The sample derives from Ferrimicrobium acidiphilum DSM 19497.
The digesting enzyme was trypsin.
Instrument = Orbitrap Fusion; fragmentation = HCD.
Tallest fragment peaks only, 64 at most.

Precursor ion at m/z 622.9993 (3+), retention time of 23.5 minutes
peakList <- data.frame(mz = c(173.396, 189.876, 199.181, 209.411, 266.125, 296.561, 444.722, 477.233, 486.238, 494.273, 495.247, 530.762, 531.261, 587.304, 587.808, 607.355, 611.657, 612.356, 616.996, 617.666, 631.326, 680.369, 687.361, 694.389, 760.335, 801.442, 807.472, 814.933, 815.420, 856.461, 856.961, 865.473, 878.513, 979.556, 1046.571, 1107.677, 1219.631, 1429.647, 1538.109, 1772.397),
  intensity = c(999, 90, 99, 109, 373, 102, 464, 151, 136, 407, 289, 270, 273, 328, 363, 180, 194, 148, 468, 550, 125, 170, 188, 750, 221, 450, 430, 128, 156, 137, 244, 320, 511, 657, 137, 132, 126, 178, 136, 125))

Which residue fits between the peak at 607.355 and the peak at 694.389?
Difference 87.034, in line with serine (S) (residue mass 87.032).

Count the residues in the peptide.
16 residues.

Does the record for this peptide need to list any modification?
Nope.

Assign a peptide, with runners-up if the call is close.
HQLEHDKTALSLGYVR
Confidence: almost certain

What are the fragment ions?
b2 = 266.13; b7^2 = 444.72; b8-18^2 = 486.24; y4 = 494.27; b8^2 = 495.25; b9^2 = 530.76; b9^2 M+1 = 531.26; b10^2 = 587.30; b10^2 M+1 = 587.81; y5 = 607.36; precursor-18^3 = 617.00; y12^2 = 680.37; b12^2 = 687.36; y6 = 694.39; b6 = 760.34; y14^2 = 801.44; y7 = 807.47; y15-18^2 = 856.46; y15-17^2 = 856.96; y15^2 = 865.47; y8 = 878.51; y9 = 979.56